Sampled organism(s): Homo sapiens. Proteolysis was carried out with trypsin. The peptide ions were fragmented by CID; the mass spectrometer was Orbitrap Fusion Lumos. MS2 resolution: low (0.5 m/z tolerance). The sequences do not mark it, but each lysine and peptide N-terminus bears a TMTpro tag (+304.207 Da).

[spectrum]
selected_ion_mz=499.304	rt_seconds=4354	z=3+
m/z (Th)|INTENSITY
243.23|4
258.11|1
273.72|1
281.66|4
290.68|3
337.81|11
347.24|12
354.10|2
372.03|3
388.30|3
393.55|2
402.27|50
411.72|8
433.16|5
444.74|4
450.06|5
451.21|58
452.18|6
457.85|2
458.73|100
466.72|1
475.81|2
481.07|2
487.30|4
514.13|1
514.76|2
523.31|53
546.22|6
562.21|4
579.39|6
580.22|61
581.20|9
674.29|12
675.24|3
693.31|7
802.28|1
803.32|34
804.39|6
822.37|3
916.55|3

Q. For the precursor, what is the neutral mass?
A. 1494.890 Da; that is (m/z − 1.00728) times 3.

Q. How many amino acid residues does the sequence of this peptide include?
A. Length: 7 residues.

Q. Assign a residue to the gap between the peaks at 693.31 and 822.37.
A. Spacing 129.06 -> glutamate (E), residue mass 129.04.

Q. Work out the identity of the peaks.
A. 458.73 -> b5++, 580.22 -> y2, 451.21 -> y1, 523.31 -> b6++, 402.27 -> b4++, 803.32 -> b4, 347.24 -> y3++, 674.29 -> b3, 337.81 -> b3++, 581.20 -> y2 iso1, 411.72 -> y4++, 693.31 -> y3, 452.18 -> y1 iso1, 546.22 -> b2, 562.21 -> y2-H2O, 916.55 -> b5, 290.68 -> y2++, 822.37 -> y4

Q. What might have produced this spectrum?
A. QLQELEK
Reliability: 98%
Other possibilities: n/a

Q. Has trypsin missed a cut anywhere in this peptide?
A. No site was missed.